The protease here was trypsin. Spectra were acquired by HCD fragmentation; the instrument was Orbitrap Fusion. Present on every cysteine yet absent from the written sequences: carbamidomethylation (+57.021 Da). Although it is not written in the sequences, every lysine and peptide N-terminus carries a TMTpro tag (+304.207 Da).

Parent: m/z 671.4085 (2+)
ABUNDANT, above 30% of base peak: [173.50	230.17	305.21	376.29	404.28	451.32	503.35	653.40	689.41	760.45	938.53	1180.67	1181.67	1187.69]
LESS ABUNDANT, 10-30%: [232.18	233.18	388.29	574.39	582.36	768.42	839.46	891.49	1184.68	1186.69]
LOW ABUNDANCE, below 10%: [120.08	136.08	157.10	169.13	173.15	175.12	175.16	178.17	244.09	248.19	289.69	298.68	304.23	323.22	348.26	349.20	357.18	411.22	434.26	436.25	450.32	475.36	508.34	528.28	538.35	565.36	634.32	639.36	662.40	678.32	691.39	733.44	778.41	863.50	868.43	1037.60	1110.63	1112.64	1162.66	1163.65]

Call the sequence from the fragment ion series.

A precursor at m/z 671.4085 with charge 2+ means a neutral mass of 1340.802 Da.

Start at 19.018 (water plus a proton) and follow the y series from the C-terminus:
y1 451.32: +432.30 = K(+304.21)
y2 582.36: +131.04 = M
y3 653.40: +71.04 = A
y4 768.42: +115.02 = D
y5 839.46: +71.04 = A
y6 938.53: +99.07 = V
Subtract the last y ion from the whole peptide (MH+): 403.28 = V with the terminal +304.21

Stepping through the b ions from the N-terminus, beginning from a proton (1.007):
b1 404.28: +403.27 = V with the terminal +304.21
b2 503.35: +99.07 = V
b3 574.39: +71.04 = A
b4 689.41: +115.02 = D
b5 760.45: +71.04 = A
b6 891.49: +131.04 = M
From the final b ion to the whole peptide (MH+ minus water): 432.31 = K(+304.21)

For the matched peptide, VVADAMK, the calculated mass is 1340.798 Da.

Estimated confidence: secure, 99%
Peak identities: cleaved tag = 305.21, internal VADA = 357.18, a(1) = 376.29, b(1) = 404.28, y(1) = 451.32, a(2) = 475.36, b(2) = 503.35, b(3) = 574.39, y(2) = 582.36, y(3) = 653.40, parent-H2O(2+) = 662.40, b(4) = 689.41, b(5) = 760.45, y(4) = 768.42, y(5) = 839.46, a(6) = 863.50, b(6) = 891.49, y(6) = 938.53